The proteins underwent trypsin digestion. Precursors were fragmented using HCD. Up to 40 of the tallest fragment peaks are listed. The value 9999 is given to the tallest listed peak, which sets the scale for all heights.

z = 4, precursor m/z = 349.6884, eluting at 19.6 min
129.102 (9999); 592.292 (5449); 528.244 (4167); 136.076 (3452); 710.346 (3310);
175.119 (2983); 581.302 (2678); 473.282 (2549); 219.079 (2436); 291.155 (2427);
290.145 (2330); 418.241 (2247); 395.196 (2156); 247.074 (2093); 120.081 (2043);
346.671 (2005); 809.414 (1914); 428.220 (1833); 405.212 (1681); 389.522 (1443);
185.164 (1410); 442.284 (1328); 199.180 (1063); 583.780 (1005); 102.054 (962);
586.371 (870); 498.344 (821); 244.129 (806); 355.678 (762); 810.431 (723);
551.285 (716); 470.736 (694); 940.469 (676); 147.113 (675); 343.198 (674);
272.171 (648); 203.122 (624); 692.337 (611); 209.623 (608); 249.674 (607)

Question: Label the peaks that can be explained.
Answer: 175.119 is y1+, 290.145 is y2+, 418.241 is y3+, 209.623 is y3++, 581.302 is y4+, 291.155 is y4++, 710.346 is y5+, 355.678 is y5++, 809.414 is y6+, 405.212 is y6++, 470.736 is y7++, 528.244 is y8++, 592.292 is y9++, 395.196 is y9+++, 428.220 is y10+++, 692.337 is y5-H2O+, 346.671 is y5-H2O++, 583.780 is y9-NH3++, 185.164 is a2+, 219.079 is internal DM-CO, 244.129 is internal KD, 247.074 is internal DM, 343.198 is internal VKD, 102.054 is E immonium, 136.076 is Y immonium

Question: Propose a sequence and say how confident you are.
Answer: LVKDMVEYKDR
Match confidence: 0.99

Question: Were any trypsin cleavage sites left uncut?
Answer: After K3 and K9; 2 in total.

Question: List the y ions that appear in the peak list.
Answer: y1, y2, y3, y4, y5, y6, y7, y8, y9 and y10.

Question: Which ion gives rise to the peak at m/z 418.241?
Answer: The signal at m/z 418.241 is annotated y3+: the last 3 residues (KDR), charge 1+.